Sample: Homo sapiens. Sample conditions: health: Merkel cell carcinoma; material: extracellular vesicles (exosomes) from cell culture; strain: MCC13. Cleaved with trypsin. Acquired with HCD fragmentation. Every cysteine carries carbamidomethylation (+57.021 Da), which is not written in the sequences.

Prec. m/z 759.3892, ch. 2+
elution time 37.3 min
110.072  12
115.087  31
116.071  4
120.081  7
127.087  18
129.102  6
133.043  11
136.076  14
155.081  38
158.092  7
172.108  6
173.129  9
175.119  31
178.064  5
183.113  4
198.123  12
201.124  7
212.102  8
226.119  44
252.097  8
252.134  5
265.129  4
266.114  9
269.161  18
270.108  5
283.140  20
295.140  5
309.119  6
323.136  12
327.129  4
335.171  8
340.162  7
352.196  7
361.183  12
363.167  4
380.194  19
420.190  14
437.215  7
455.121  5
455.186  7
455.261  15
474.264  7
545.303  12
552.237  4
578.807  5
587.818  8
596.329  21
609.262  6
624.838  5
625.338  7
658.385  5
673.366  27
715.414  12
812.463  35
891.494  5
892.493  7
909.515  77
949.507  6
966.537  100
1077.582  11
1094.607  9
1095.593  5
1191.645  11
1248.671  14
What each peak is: {"y1": 175.119, "y3": 361.183, "y4": 474.264, "y5": 545.303, "y6": 658.385, "y7": 715.414, "y8": 812.463, "y9": 909.515, "y9++": 455.261, "y10": 966.537, "y12": 1191.645, "y12++": 596.329, "y13": 1248.671, "y13++": 624.838, "y14++": 673.366, "b3": 270.108, "b4": 327.129, "b6": 552.237, "b7": 609.262, "y1-NH3": 158.092, "y9-NH3": 892.493, "y10-NH3": 949.507, "y12-NH3++": 587.818, "b3-H2O": 252.097, "b4-H2O": 309.119, "internal-PG-CO": 127.087, "internal-PG": 155.081, "internal-PQ-CO": 198.123, "internal-PQ": 226.119, "internal-PGP": 252.134, "internal-GPQ": 283.140, "internal-GPQG": 340.162, "internal-PGPQ": 380.194, "internal-PGPQG": 437.215, "y13++ isotope": 625.338}
Peptide: GDPGPQGPPGLALGER
Posterior probability: 99%
Mass error: +0.3 ppm
Share of listed intensity explained: 71%
Protein: Collagen alpha-1(VII) chain (COL7A1, Q02388)
Protein positions: 2009-2024
Measured neutral mass: 1516.764 Da
Residues whose order the peaks leave open: G1-D2, P5-Q6, G14-E15